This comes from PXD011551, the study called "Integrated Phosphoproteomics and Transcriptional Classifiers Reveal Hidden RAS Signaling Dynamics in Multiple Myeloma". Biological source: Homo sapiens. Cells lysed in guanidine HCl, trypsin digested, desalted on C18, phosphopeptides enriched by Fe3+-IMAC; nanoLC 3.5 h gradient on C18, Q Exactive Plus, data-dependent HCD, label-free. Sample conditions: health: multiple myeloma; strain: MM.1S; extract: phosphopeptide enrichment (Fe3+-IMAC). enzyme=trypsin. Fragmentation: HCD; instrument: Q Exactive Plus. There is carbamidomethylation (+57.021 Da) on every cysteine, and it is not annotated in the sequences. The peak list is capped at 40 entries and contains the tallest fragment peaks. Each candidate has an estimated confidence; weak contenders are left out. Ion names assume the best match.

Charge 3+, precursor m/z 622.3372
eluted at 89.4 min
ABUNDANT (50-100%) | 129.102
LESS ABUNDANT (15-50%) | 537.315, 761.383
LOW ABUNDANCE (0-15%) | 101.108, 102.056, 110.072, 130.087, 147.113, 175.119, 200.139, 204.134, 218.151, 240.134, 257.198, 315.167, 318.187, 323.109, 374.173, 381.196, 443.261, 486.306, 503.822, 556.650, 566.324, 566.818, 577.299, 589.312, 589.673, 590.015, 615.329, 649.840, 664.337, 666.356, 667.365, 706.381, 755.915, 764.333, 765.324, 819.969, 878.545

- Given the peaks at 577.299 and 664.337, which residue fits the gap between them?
  The difference is 87.038, which corresponds to serine (S), residue mass 87.032.

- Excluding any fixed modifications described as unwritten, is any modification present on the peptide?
  Yes, the peptide bears phosphorylation on S5.

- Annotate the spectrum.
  [(129.10, "b2 2+"), (761.38, "y7"), (204.13, "y2"), (577.30, "y5"), (147.11, "y1"), (200.14, "int AK"), (878.55, "b9-H3PO4"), (615.33, "y12 2+"), (649.84, "y13-H3PO4 2+"), (755.92, "y15-H3PO4 2+"), (589.67, "parent-H3PO4 3+"), (706.38, "y14-H3PO4 2+"), (664.34, "y6"), (130.09, "y1-NH3"), (102.06, "E immonium"), (381.20, "y7 2+"), (257.20, "b2"), (819.97, "y16-H3PO4 2+"), (503.82, "b10-H3PO4 2+"), (374.17, "int PFE"), (315.17, "y3-H2O"), (101.11, "a1")]

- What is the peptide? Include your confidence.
  KKVLS[Phospho]PTAAKPSPFEGK, high

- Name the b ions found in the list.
  b2.

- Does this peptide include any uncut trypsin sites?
  2 altogether: after K1 and K2.

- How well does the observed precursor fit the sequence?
  The calculated m/z is 622.3359, so the error is +2.0 ppm.

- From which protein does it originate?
  Serine/threonine-protein phosphatase 1 regulatory subunit 10 (PPP1R10, Q96QC0), residues 309 to 325.